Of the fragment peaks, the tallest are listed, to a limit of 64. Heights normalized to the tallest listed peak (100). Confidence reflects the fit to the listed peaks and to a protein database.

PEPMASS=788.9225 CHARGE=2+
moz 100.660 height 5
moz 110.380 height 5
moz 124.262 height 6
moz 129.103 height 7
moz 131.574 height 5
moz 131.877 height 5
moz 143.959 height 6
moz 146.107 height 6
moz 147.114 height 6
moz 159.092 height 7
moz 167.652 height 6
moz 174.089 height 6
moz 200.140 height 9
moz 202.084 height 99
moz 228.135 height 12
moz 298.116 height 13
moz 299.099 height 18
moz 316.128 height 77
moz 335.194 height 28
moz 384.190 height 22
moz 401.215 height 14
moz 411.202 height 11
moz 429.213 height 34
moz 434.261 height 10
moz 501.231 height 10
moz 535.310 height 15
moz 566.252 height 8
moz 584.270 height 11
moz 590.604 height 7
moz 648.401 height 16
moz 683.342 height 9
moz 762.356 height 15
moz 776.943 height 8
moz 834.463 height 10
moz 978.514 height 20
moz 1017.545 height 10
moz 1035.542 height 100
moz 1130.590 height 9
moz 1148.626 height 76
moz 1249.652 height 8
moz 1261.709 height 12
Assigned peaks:
y(1) 147.114
y(3) 335.194
y(4) 434.261
y(5) 535.310
y(6) 648.401
y(8) 834.463
y(10) 978.514
y(11) 1035.542
y(12) 1148.626
y(13) 1261.709
b(2) 202.084
b(3) 316.128
b(4) 429.213
y(1)-H2O 129.103
b(3)-H2O 298.116
b(3)-NH3 299.099
b(4)-H2O 411.202
a(2) 174.089
a(4) 401.215
int. NI-CO 200.140
int. NI 228.135
Candidate peptides:
  NSNIIGGSADLTVSTK (near certain)
Modifications: none
Formula: C65H113N19O26
Theoretical neutral mass: 1575.8104 Da
Mass error: +12.7 ppm
Cleavages seen: 11 of 15
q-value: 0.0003
Observed mass: 1575.830 Da
Order not shown by the fragments: N1-S2, G7-S8, A9-D10, S14-T15

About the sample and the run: Protease: trypsin. MS2 spectra: HCD, acquired on Orbitrap Fusion Lumos.